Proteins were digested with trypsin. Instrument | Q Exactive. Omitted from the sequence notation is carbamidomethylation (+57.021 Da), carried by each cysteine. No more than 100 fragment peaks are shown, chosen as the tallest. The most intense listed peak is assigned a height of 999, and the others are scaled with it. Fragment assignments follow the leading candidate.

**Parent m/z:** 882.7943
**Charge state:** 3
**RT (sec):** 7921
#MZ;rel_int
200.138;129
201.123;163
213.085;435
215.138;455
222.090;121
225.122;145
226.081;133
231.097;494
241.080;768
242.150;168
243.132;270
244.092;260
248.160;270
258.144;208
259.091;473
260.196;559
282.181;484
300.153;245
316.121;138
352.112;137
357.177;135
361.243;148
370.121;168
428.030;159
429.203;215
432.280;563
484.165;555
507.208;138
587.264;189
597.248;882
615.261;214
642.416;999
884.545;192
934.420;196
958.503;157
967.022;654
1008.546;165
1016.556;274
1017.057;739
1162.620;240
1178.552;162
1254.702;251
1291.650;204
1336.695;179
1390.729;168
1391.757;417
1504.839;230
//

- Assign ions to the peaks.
  248.160 is y2 +TK, 361.243 is y3 +L, 432.280 is y4 +A, 642.416 is y6 +PI, 884.545 is y8 +EL, 1254.702 is y11 +NQQ, 1391.757 is y12 +H, 1504.839 is y13 +L, 967.022 is y17^2+, 1016.556 is y18^2+ +V, 259.091 is b2 +EE, 615.261 is b5 +ENL, 958.503 is y17-NH3^2+, 241.080 is b2-H2O, 370.121 is b3-H2O, 484.165 is b4-H2O, 597.248 is b5-H2O, 231.097 is a2, 587.264 is a5, 215.138 is int. LT, 225.122 is int. EL-H2O, 226.081 is int. EN-H2O, 243.132 is int. EL, 244.092 is int. EN, 282.181 is int. PIA, 316.121 is int. SNN, 357.177 is int. ENL

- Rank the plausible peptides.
  EEENLVSNNILHNQQELPIALTK
Confidence in the match: very high

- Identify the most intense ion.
  The ion y6 accounts for m/z 642.416: the last 6 residues (PIALTK), charge 1+.

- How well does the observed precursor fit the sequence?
  Using the theoretical m/z of 882.7960, one obtains an error of -1.9 ppm.

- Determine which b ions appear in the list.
  b2 and b5.

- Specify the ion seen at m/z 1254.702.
  m/z 1254.702, ion y11, the last 11 residues (NQQELPIALTK), charge 1+.